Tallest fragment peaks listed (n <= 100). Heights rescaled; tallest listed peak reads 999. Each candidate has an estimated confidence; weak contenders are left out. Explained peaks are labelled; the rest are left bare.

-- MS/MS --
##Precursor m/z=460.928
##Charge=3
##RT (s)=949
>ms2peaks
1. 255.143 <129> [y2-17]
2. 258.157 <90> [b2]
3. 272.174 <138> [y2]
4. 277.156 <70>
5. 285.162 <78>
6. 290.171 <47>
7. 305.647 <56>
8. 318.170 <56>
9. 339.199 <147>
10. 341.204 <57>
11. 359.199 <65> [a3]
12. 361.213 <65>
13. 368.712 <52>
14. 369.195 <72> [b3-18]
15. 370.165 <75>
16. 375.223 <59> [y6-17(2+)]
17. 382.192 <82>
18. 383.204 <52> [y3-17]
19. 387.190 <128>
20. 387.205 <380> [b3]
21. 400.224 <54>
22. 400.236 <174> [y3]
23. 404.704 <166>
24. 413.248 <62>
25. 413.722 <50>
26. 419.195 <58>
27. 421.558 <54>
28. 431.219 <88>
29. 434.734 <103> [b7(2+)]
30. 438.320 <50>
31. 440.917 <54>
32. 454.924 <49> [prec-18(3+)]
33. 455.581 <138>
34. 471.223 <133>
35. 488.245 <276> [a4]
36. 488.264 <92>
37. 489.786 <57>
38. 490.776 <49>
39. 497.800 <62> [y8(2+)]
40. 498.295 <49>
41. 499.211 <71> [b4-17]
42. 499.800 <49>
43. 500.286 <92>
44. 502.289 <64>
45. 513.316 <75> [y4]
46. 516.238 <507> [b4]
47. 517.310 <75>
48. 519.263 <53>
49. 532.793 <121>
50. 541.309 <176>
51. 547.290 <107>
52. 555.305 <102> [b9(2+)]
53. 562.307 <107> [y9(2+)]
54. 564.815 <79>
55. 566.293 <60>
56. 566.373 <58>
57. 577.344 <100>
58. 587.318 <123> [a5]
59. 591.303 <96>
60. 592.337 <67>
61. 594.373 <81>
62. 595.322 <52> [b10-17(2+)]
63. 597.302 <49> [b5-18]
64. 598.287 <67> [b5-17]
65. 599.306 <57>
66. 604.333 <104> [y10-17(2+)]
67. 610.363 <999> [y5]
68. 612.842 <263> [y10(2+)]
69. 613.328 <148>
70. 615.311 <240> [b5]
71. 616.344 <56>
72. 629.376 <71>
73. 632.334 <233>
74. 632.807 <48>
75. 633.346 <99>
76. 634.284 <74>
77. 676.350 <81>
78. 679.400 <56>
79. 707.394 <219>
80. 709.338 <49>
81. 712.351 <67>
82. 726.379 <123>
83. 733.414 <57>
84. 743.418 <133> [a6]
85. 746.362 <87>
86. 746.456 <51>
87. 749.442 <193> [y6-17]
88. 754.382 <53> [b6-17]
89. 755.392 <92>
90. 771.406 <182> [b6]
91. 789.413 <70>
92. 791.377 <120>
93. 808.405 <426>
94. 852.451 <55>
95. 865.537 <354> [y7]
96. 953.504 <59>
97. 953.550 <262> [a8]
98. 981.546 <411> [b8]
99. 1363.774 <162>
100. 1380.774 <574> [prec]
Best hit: RTEEVRPLQPR
Confidence in the match: very strong
Formula: C58H101N21O18
Intensity explained: 53%
Cleavages seen: 9 of 10
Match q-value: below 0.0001
Protein match: Uncharacterized protein YncE (yncE, Q8X9X2)
Residues: 134-144
Species: Escherichia coli

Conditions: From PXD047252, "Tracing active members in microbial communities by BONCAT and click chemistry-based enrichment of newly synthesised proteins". The study's record names Saccharomyces cerevisiae and Escherichia coli str. K-12 substr. W3110. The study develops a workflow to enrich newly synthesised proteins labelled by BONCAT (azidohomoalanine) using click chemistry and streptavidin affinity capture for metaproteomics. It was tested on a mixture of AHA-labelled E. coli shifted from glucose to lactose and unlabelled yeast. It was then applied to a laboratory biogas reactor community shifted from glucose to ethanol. Sample conditions: extract: newly synthesised protein eluate (amino acid-blocked streptavidin beads). Digestion of the proteins employed trypsin. Mass spectrometer: Bruker Daltonics timsTOF series.